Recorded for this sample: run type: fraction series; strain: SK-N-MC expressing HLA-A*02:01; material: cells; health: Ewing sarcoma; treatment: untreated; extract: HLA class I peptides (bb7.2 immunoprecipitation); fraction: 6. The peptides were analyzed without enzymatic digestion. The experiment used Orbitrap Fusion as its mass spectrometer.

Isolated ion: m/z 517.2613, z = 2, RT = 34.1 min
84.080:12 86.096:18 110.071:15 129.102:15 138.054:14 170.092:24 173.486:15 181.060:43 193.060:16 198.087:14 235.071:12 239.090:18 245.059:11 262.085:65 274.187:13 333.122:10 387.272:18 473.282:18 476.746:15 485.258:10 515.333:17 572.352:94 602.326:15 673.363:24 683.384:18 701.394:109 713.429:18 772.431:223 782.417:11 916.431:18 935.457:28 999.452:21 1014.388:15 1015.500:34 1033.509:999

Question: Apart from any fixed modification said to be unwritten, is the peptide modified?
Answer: Yes. Present: oxidation on M2.

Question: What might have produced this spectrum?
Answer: NM(+15.99)AEGQLRV
Chance of being right: 99%

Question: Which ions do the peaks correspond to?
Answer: 86.096 [imm. L/I] | 198.087 [b2-CH4SO] | 245.059 [b2-NH3] | 262.085 [b2] | 274.187 [y2] | 333.122 [b3] | 387.272 [y3] | 485.258 [p-CH4SO^2] | 515.333 [y4] | 572.352 [y5] | 683.384 [y6-H2O] | 701.394 [y6] | 772.431 [y7] | 916.431 [b8] | 1033.509 [p]

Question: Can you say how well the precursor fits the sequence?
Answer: The deviation from the calculated m/z of 517.2584 is +5.6 ppm.

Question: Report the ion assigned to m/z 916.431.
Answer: The identity of the m/z 916.431 peak is b8: the first 8 residues (NMAEGQLR), charge 1+.

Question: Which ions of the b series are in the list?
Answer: b2, b3 and b8.